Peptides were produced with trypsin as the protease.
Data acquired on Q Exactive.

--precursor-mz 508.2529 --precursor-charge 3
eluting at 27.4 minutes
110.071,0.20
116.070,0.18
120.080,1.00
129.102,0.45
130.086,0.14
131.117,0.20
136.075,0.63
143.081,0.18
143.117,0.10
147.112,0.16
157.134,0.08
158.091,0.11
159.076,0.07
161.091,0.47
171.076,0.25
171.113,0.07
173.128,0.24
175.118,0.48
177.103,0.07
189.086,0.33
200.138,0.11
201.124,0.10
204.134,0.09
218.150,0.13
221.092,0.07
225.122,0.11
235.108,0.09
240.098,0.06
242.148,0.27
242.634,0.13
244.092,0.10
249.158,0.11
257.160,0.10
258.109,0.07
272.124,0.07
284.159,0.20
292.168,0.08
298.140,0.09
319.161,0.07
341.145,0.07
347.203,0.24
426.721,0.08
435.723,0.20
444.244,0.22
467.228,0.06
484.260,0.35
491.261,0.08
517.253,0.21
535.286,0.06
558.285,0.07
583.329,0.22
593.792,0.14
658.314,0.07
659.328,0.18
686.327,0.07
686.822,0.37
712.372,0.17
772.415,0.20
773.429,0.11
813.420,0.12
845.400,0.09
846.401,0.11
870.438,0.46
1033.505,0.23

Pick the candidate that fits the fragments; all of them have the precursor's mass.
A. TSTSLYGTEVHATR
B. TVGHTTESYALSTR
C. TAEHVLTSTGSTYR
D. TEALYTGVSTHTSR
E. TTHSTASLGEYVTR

The answer is A. A count of matched b and y ions gives 13 for A, 2 for B, 1 for C, 1 for D and 1 for E.

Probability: 0.99
Peak identities: 110.071 -> Imm-H, 136.075 -> Imm-Y, 158.091 -> y1-17, 159.076 -> GT internal, 161.091 -> a2, 171.076 -> b2-18, 173.128 -> SL-28 internal, 175.118 -> y1, 189.086 -> b2, 201.124 -> SL internal, 221.092 -> YG internal, 242.634 -> y4^2, 272.124 -> b3-18, 292.168 -> y5^2, 347.203 -> y3, 426.721 -> y8-18^2, 435.723 -> y8^2, 484.260 -> y4, 517.253 -> y9^2, 583.329 -> y5, 659.328 -> y12-17^2, 712.372 -> y6, 813.420 -> y7, 870.438 -> y8, 1033.505 -> y9